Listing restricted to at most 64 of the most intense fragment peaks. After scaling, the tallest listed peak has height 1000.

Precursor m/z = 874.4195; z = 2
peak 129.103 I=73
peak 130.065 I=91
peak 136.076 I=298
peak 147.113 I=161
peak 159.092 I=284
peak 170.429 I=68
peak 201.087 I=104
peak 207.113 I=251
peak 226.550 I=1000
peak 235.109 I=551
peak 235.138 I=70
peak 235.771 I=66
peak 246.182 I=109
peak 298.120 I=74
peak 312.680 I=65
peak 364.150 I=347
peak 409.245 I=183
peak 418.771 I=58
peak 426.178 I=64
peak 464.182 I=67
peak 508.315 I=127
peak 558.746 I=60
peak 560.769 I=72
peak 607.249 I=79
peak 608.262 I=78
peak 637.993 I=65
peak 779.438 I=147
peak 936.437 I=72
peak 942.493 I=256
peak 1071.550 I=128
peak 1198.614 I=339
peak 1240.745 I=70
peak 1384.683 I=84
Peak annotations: {"147.113": "y1 +K", "246.182": "y2 +V", "409.245": "y3 +Y", "508.315": "y4 +V", "779.438": "y7 +GDV", "942.493": "y8 +Y", "1198.614": "y11 +GAQ", "1384.683": "y12 +W", "235.109": "b2 +YA", "364.150": "b3 +E", "607.249": "b5 +WG", "129.103": "y1-H2O", "207.113": "a2", "201.087": "int(AE)", "136.076": "immonium Y", "159.092": "immonium W"}
Peptide call: YAEWGAQYGDVVYVK
How sure: 0.99
Monoisotopic mass: 1746.8253 Da
Precursor error: -0.5 ppm
Intensity explained: 61%
Residues whose order the peaks leave open: Y1-A2, A6-Q7, G9-V11

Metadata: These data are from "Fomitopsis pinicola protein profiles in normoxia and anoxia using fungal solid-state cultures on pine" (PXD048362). The sample comes from Fomitopsis pinicola. Digestion was done with trypsin. These spectra were measured on Orbitrap Exploris 480.